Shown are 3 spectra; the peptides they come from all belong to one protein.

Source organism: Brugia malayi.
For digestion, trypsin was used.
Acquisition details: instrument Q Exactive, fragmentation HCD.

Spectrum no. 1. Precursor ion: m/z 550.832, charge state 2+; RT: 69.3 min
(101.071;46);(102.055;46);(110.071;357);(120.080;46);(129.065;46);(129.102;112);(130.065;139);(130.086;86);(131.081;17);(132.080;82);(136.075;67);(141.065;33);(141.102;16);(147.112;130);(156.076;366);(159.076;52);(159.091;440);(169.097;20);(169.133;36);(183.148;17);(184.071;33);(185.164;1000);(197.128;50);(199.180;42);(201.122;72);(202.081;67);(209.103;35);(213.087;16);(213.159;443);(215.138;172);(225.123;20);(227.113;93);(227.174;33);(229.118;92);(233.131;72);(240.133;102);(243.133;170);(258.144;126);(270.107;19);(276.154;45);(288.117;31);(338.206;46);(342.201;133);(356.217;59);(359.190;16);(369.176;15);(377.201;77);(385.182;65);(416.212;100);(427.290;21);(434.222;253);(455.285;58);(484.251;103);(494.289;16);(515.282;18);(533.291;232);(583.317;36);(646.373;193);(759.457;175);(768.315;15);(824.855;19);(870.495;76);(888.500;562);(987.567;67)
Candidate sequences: {"LVELLVGTEK": "99%"}
Annotated peaks: 147.11 [y1+], 276.15 [y2+], 377.20 [y3+], 434.22 [y4+], 533.29 [y5+], 646.37 [y6+], 759.46 [y7+], 888.50 [y8+], 987.57 [y9+], 494.29 [y9++], 213.16 [b2+], 342.20 [b3+], 455.29 [b4+], 129.10 [y1-H2O+], 130.09 [y1-NH3+], 258.14 [y2-H2O+], 359.19 [y3-H2O+], 416.21 [y4-H2O+], 515.28 [y5-H2O+], 870.50 [y8-H2O+], 185.16 [a2+], 427.29 [a4+], 131.08 [int GT-CO], 141.07 [int GT-H2O], 159.08 [int GT], 199.18 [int LL-CO], 201.12 [int VE-CO], 215.14 [int EL-CO], 225.12 [int EL-H2O], 227.17 [int LL], 229.12 [int VE], 243.13 [int EL], 270.11 [int GTE-H2O], 288.12 [int GTE], 338.21 [int ELL-H2O], 356.22 [int ELL], 102.06 [immonium E]

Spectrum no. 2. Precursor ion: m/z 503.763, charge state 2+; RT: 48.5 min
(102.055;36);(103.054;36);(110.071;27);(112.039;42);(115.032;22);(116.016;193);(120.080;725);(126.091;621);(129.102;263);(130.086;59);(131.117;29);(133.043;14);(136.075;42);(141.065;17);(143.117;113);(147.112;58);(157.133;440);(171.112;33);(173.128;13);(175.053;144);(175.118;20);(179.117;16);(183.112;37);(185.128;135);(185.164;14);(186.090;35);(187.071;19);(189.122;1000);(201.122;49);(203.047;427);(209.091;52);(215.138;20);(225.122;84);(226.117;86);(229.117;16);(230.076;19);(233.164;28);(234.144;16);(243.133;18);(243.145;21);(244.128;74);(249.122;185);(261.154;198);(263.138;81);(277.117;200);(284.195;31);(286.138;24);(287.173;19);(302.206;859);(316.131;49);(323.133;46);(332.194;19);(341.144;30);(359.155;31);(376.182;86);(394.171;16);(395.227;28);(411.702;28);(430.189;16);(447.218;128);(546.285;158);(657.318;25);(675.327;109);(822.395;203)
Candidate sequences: {"ALFEVADNK": "99%"}
Annotated peaks: 147.11 [y1+], 261.15 [y2+], 376.18 [y3+], 447.22 [y4+], 546.29 [y5+], 675.33 [y6+], 822.40 [y7+], 411.70 [y7++], 185.13 [b2+], 332.19 [b3+], 129.10 [y1-H2O+], 130.09 [y1-NH3+], 243.15 [y2-H2O+], 244.13 [y2-NH3+], 359.16 [y3-NH3+], 430.19 [y4-NH3+], 657.32 [y6-H2O+], 157.13 [a2+], 286.14 [int VAD], 102.06 [immonium E], 120.08 [immonium F]

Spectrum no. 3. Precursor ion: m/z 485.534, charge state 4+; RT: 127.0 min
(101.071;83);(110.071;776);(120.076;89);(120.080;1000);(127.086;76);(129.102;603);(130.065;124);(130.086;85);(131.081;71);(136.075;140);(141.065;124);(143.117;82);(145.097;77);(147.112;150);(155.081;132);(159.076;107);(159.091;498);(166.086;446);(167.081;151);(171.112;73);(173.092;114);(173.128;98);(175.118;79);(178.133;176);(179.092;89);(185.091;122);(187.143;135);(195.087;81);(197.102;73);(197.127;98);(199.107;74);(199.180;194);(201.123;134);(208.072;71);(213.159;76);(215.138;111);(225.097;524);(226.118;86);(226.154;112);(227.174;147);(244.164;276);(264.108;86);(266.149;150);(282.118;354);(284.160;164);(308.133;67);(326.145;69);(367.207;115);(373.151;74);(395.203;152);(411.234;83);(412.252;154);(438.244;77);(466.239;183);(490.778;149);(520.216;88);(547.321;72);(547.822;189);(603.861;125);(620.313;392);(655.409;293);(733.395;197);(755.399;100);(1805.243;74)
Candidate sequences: {"SHGIAPGILLTSHPSVKPK": "99%"}
Annotated peaks: 147.11 [y1+], 244.16 [y2+], 655.41 [y6+], 490.78 [y9++], 547.32 [y10++], 603.86 [y11++], 225.10 [b2+], 282.12 [b3+], 395.20 [b4+], 466.24 [b5+], 620.31 [b7+], 733.40 [b8+], 129.10 [y1-H2O+], 130.09 [y1-NH3+], 226.15 [y2-H2O+], 264.11 [b3-H2O+], 197.10 [a2+], 367.21 [a4+], 438.24 [a5+], 226.12 [int APG], 266.15 [int PSV-H2O], 284.16 [int PSV], 308.13 [int TSH-H2O], 326.15 [int TSH], 412.25 [int PSVK], 110.07 [immonium H]

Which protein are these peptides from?
D-lactate dehydratase (Bm1804, A0A0H5S602).

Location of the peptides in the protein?
ALFEVADNK (91-99), SHGIAPGILLTSHPSVKPK (147-165), LVELLVGTEK (200-209).

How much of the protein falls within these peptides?
38 of 221 amino acid residues (17%).